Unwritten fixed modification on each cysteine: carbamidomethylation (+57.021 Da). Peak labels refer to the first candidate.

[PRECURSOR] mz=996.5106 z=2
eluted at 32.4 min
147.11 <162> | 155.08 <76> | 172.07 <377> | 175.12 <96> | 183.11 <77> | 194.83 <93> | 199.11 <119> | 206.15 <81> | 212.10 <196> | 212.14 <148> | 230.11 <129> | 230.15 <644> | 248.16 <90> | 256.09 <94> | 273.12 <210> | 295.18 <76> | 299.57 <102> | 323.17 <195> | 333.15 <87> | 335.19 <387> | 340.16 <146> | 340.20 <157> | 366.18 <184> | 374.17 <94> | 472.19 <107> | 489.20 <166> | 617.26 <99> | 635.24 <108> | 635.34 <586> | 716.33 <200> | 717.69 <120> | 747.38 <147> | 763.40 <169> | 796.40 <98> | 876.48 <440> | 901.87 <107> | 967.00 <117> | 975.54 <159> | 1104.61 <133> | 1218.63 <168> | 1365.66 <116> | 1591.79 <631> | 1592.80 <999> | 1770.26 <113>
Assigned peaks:
147.11 y1 +K
248.16 y2 +T
335.19 y3 +S
635.34 y7
763.40 y8 +Q
876.48 y9 +L
975.54 y10 +V
1218.63 y12 +DQ
1591.79 y15 +PEF
796.40 y15++
172.07 b1 +(carb)-Q
273.12 b2 +T
230.15 y2-H2O
256.09 b2-NH3
212.10 int GTA-H2O
230.11 int GTA
374.17 int PEF
489.20 int PEFD
617.26 int PEFDQ
716.33 int PEFDQV
1592.80 y15 M+1
Candidates, best first:
  (carb)-QTKPEFDQVLQGTAASTK | 0.90
Cleavages seen: 11 of 17 | From protein: Exocyst complex component 7 (EXOC7, Q9UPT5) | Residues: 441-458 | Protein's organism: Homo sapiens

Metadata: Taxon: Homo sapiens. The sample: material: lung tissue; clinical group: lung squamous cell carcinoma tumor; method: label-free LC-MS/MS, Q Exactive, basic reversed-phase fractionation; fraction: bRPLC fraction 03. The sample was digested using trypsin. MS/MS fragmentation: HCD.